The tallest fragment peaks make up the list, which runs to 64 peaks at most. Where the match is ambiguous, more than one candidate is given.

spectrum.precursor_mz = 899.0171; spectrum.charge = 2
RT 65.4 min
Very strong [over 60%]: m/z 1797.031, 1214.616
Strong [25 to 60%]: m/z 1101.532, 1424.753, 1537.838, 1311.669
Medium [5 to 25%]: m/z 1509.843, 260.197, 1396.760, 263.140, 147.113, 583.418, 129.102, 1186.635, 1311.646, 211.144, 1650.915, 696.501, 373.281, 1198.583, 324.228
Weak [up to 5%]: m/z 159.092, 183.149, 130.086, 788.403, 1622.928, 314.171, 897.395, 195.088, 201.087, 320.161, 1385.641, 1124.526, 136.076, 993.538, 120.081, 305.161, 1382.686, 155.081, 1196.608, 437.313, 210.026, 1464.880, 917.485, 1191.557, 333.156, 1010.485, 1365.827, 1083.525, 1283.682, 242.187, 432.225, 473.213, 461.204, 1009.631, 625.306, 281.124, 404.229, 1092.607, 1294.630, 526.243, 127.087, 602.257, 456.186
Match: AGGFVAERPTDIPLILK 0.98
Modified residues: none
Elemental formula: C83H137N21O23
Theoretical neutral mass: 1796.0196 Da
Share of listed intensity explained: 82%
Bonds covered: 9 of 16
Observed mass: 1796.020 Da
Peaks accounted for: 1797.031 -> prec | 1214.616 -> b12 | 1101.532 -> b11 | 1424.753 -> b14 | 1537.838 -> b15 | 1311.669 -> b13 | 1509.843 -> a15 | 260.197 -> y2 | 1396.760 -> a14 | 147.113 -> y1 | 583.418 -> y5 | 129.102 -> y1-H2O | 211.144 -> int(IP) | 1650.915 -> b16 | 696.501 -> y6 | 373.281 -> y3 | 324.228 -> int(IPL) | 183.149 -> int(IP-CO) | 130.086 -> y1-NH3 | 788.403 -> b8 | 1622.928 -> a16 | 201.087 -> int(AE) | 120.081 -> imm(F) | 305.161 -> a4 | 1196.608 -> b12-H2O | 437.313 -> int(IPLI) | 1464.880 -> y13 | 333.156 -> b4 | 1083.525 -> b11-H2O | 1283.682 -> a13 | 242.187 -> y2-H2O | 432.225 -> b5 | 1009.631 -> y9 | 404.229 -> a5

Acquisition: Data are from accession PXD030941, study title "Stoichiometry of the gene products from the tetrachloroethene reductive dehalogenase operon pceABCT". Enzyme: trypsin. What were the spectra measured on? Orbitrap Exploris 480.